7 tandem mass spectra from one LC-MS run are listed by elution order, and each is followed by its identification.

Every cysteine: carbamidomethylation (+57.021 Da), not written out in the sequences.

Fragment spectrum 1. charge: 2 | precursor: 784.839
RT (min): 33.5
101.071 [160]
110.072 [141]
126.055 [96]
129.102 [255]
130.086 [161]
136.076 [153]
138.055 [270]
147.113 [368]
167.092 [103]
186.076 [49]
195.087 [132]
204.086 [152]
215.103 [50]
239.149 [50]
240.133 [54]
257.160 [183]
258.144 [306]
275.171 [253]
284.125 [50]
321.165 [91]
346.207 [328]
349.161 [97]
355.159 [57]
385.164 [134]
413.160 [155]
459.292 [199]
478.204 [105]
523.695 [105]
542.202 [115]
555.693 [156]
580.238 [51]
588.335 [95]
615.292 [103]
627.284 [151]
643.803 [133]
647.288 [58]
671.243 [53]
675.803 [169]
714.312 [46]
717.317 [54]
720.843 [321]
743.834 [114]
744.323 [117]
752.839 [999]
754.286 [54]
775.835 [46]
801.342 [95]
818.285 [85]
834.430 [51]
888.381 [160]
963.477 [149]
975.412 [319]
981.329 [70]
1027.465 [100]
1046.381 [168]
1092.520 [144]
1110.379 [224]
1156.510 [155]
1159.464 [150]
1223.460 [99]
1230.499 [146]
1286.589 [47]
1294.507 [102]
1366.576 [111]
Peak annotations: 101.071 Q immonium; 110.072 H immonium; 129.102 y1-H2O; 130.086 y1-NH3; 136.076 Y immonium; 147.113 y1; 257.160 y2-H2O; 258.144 y2-NH3; 275.171 y2; 346.207 y3; 349.161 b4-CH4SO; 385.164 a4; 413.160 b4; 459.292 y4; 478.204 b5-CH4SO; 542.202 b5; 555.693 b9++; 588.335 y5; 615.292 y10-CH4SO++; 643.803 y11-CH4SO++; 647.288 y10++; 671.243 b6; 675.803 y11++; 752.839 prec-CH4SO++; 754.286 b7-CH4SO; 775.835 prec-H2O++; 818.285 b7; 834.430 y7-CH4SO; 963.477 y8-CH4SO; 981.329 b8; 1027.465 y8; 1046.381 b9-CH4SO; 1092.520 y9-CH4SO; 1110.379 b9; 1156.510 y9; 1159.464 b10-CH4SO; 1223.460 b10; 1230.499 b11-CH4SO; 1286.589 y11-CH4SO; 1294.507 b11
Match: AM(+15.99)GHEEM(+15.99)YELAQK (99%)
Mods: oxidation on M2 and oxidation on M7; Elemental formula: C65H101N17O24S2; Bond coverage: 11 of 12; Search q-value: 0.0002; Residues whose order the peaks leave open: A1-M2

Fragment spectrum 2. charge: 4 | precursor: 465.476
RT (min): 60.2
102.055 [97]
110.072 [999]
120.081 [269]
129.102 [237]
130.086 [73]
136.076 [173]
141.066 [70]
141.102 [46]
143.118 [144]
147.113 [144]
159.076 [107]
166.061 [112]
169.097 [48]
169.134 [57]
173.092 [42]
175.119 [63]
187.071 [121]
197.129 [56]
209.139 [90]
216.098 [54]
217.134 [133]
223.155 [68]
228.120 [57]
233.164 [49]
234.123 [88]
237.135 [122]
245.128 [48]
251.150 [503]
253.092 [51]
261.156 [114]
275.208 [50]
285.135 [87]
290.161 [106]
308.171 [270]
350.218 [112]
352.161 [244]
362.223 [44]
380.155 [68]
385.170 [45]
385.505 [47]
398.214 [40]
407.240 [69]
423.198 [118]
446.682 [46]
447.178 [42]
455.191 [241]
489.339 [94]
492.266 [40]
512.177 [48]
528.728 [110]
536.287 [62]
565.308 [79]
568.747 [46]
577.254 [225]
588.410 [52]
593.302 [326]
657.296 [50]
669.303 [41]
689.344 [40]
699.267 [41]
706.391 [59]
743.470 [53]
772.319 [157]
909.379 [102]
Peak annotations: 102.055 E immonium; 110.072 H immonium; 120.081 F immonium; 129.102 y1-H2O; 130.086 y1-NH3; 143.118 a2; 147.113 y1; 159.076 int. GE-CO; 187.071 int. GE; 209.139 int. HV-CO; 217.134 int. PF-CO; 223.155 int. IH-CO; 228.120 y4++; 237.135 int. HV; 245.128 int. PF; 251.150 int. IH; 253.092 int. HD; 261.156 y2; 285.135 int. FH; 290.161 b3-H2O; 308.171 b3; 350.218 int. IHV; 385.170 y10+++; 385.505 y10+++ isotope; 398.214 y3; 407.240 b4; 423.198 int. HVGE; 446.682 y8-NH3++; 455.191 y8++; 528.728 y9++; 565.308 a6; 577.254 y10++; 593.302 b6; 657.296 y6; 706.391 b7; 772.319 y7; 909.379 y8
Match: GIHVGELPFHDSDGHNK (99%)
Mods: none; Elemental formula: C81H119N25O26; Bond coverage: 12 of 16; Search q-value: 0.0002; Residues whose order the peaks leave open: G1-H3, G5-E6, S12-D13

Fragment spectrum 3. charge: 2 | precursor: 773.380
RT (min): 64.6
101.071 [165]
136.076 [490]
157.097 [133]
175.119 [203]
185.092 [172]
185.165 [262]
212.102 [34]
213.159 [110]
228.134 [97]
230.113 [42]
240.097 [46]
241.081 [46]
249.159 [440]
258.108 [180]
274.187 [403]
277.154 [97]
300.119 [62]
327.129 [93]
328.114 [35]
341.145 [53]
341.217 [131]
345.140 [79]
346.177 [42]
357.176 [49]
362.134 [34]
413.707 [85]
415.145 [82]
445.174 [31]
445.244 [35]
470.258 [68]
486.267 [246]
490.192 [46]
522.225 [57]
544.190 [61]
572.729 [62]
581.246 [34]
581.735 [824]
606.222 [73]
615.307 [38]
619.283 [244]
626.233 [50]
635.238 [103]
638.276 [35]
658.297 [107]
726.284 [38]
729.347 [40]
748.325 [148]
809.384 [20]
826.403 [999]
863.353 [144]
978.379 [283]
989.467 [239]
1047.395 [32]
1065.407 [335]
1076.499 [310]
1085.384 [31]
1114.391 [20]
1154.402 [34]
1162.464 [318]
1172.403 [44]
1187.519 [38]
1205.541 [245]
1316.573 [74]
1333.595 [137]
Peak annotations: 101.071 Q immonium; 136.076 Y immonium; 175.119 y1; 185.165 a2; 212.102 int. PN; 213.159 b2; 228.134 int. VQ; 230.113 int. QE-CO; 240.097 int. QE-H2O; 258.108 int. QE; 274.187 y2; 327.129 int. QES-H2O; 341.145 int. PNE; 341.217 b3; 345.140 int. QES; 357.176 int. VQE; 413.707 y7++; 470.258 b4; 486.267 y4; 615.307 y5; 658.297 y11-H2O++; 729.347 y6; 809.384 y7-NH3; 826.403 y7; 989.467 y8; 1076.499 y9; 1205.541 y10; 1316.573 y11-NH3; 1333.595 y11
Match: IVQESYPNEPDVR (99%)
Mods: none; Elemental formula: C67H104N18O24; Bond coverage: 10 of 12; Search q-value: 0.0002; Residues whose order the peaks leave open: I1-V2, P10-D11

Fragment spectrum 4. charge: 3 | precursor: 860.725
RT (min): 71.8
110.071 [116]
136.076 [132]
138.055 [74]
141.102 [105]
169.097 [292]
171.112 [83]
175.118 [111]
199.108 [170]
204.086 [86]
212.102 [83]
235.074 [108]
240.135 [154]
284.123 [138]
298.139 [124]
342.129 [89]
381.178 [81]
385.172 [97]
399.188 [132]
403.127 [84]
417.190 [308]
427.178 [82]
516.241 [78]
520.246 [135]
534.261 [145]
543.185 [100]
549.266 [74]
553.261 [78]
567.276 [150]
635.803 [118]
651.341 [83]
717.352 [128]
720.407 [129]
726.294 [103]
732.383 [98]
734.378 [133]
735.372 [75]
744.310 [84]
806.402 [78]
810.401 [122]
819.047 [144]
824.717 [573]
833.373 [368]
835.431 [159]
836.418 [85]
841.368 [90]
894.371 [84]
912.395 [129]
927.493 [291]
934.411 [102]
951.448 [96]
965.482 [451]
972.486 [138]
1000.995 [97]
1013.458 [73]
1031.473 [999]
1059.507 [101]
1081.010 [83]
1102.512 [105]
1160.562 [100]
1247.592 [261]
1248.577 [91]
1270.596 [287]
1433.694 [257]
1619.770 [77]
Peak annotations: 175.118 y1; 240.135 int. APA; 284.123 int. PAD; 298.139 int. PAE; 342.129 b3-H2O; 385.172 int. TPAD; 399.188 int. ETPA; 417.190 y8++; 516.241 y10++; 534.261 y5; 553.261 int. PADTPA; 567.276 int. PAPAET; 635.803 y13++; 726.294 b7-H2O; 744.310 b7; 833.373 y8; 894.371 b9-H2O; 912.395 b9; 934.411 y9; 1013.458 y10-H2O; 1031.473 y10; 1102.512 y11; 1270.596 y13
Match: EETPADTPAPAETPAAPTPSDSGSQR (90%)
Mods: none; Elemental formula: C106H166N30O45; Bond coverage: 9 of 25; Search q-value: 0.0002; Residues whose order the peaks leave open: E1-T7, P8-A9, P10-T13, P14-A15, P19-D21, S22-Q25
Probably co-isolated: M(+15.99)SGECAPNVSVSVSTSHTTISGGGSR [z=3] - 235.074 b2; 520.246 y6; 734.378 y8; 835.431 y9; 972.486 y10; 1160.562 y12; 1247.592 y13; 1433.694 y15

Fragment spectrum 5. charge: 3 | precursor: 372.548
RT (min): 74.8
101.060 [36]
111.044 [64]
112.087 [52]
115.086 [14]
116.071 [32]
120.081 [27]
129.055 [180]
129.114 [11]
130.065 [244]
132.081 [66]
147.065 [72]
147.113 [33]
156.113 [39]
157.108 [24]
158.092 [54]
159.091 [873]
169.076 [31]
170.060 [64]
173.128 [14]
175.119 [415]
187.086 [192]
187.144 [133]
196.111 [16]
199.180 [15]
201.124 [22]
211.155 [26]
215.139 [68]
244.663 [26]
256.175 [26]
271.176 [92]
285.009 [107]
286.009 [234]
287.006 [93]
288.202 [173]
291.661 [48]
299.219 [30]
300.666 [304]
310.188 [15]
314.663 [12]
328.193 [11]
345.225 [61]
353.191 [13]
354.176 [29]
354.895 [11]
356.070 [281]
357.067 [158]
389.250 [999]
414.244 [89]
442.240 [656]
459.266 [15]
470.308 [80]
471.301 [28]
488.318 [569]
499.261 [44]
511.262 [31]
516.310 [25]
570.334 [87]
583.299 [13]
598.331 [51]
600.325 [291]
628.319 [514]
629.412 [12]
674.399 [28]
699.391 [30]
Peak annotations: 112.087 R-NH3 immonium; 120.081 b2-NH3++; 129.114 a1; 157.108 y1-H2O; 158.092 y1-NH3; 159.091 W immonium; 173.128 int. VT-CO; 175.119 y1; 187.144 int. TL-CO; 201.124 int. VT; 215.139 int. TL; 244.663 y4++; 256.175 b2; 271.176 y2-NH3; 288.202 y2; 314.663 b5++; 353.191 b3-H2O; 354.176 b3-NH3; 389.250 y3; 414.244 a4; 442.240 b4; 470.308 y4-H2O; 488.318 y4; 600.325 a5; 628.319 b5; 674.399 y5
Match: RVDAWVTLR (99%)
Mods: none; Elemental formula: C50H82N16O13; Bond coverage: 6 of 8; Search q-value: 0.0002; Residues whose order the peaks leave open: R1-V2, D3-A4

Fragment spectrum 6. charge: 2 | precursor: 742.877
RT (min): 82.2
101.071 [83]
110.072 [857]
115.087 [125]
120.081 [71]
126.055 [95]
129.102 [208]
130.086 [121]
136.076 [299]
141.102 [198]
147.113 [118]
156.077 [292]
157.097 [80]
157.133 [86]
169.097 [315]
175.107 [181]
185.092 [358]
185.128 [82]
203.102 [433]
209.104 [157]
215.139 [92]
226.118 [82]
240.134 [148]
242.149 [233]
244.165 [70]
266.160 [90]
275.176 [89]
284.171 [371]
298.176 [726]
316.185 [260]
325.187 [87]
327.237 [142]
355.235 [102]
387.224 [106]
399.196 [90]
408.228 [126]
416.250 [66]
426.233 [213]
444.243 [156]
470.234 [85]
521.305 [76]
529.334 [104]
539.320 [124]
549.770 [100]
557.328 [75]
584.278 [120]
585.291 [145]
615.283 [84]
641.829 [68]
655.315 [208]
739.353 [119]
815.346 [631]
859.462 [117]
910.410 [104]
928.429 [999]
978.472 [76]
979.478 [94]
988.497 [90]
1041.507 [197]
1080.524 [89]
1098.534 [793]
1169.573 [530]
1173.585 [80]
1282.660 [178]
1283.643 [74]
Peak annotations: 110.072 H immonium; 129.102 y1-H2O; 130.086 y1-NH3; 147.113 y1; 157.133 int. LA-CO; 175.107 a2; 185.092 b2-H2O; 185.128 int. LA; 203.102 b2; 215.139 int. TL; 242.149 int. LAG; 266.160 y2-H2O; 284.171 y2; 298.176 b3-H2O; 316.185 b3; 355.235 int. LAGI; 387.224 b4; 399.196 y3; 416.250 a5; 426.233 b5-H2O; 444.243 b5; 470.234 y4; 529.334 a6; 539.320 b6-H2O; 549.770 y10++; 557.328 b6; 584.278 y5; 585.291 y11++; 641.829 y12++; 655.315 y6; 815.346 y7; 910.410 y8-H2O; 928.429 y8; 1041.507 y9; 1080.524 y10-H2O; 1098.534 y10; 1169.573 y11; 1282.660 y12
Match: TTLAGIICANADHK (99%)
Mods: only the fixed ones; Elemental formula: C62H105N19O21S; Bond coverage: 12 of 13; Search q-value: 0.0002; Residues whose order the peaks leave open: none

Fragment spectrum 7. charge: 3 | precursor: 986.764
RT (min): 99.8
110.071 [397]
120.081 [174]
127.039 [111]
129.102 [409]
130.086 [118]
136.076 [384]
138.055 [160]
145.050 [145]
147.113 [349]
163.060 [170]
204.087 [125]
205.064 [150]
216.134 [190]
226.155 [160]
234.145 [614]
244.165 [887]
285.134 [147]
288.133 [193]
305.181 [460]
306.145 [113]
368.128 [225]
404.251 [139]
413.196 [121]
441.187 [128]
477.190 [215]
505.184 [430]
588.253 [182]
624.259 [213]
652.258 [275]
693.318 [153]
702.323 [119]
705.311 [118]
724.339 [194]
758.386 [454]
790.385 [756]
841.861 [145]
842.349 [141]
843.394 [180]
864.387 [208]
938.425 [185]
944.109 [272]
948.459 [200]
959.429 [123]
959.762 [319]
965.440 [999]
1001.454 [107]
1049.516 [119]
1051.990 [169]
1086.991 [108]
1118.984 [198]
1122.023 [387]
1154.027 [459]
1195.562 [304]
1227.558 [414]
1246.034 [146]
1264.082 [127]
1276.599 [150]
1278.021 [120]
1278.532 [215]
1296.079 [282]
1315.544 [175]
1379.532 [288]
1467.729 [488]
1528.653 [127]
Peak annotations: 110.071 H immonium; 120.081 F immonium; 129.102 y1-H2O; 130.086 y1-NH3; 136.076 Y immonium; 147.113 y1; 205.064 b2; 216.134 y2-H2O; 234.145 y2; 285.134 int. HF; 288.133 int. GFT-H2O; 305.181 y3; 306.145 int. GFT; 368.128 b3; 404.251 y4; 441.187 b4-CH4SO; 477.190 a4; 505.184 b4; 588.253 b5-CH4SO; 624.259 a5; 652.258 b5; 705.311 y7-NH3; 758.386 y14-CH4SO++; 790.385 y14++; 841.861 b14++; 965.440 prec-CH4SO+++; 1001.454 y18++; 1051.990 y19++; 1118.984 b19++; 1122.023 y21-CH4SO++; 1154.027 y21++; 1195.562 y22-CH4SO++; 1227.558 y22++; 1264.082 y23-CH4SO++; 1276.599 y12; 1278.021 b22++; 1278.532 b22++ isotope; 1296.079 y23++; 1315.544 b12-CH4SO; 1379.532 b12
Match: M(+15.99)GYHFGFTGYSDFRPNTNQM(+15.99)GNVASK (99%)
Mods: oxidation on M1 and oxidation on M20; Elemental formula: C129H184N36O41S2; Bond coverage: 13 of 25; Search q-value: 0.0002; Residues whose order the peaks leave open: M1-G2, G6-F7, G9-D12, F13-R14, P15-Q19, M20-N22

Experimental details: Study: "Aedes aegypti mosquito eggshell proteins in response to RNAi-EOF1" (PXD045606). Biological source: Aedes aegypti aegypti. Sample details: material: eggshell from mature ovarian follicles; extract: 6 M guanidine hydrochloride extraction, gel band; time: 4 days after blood meal. Proteolysis: trypsin. Which instrument? Q Exactive Plus.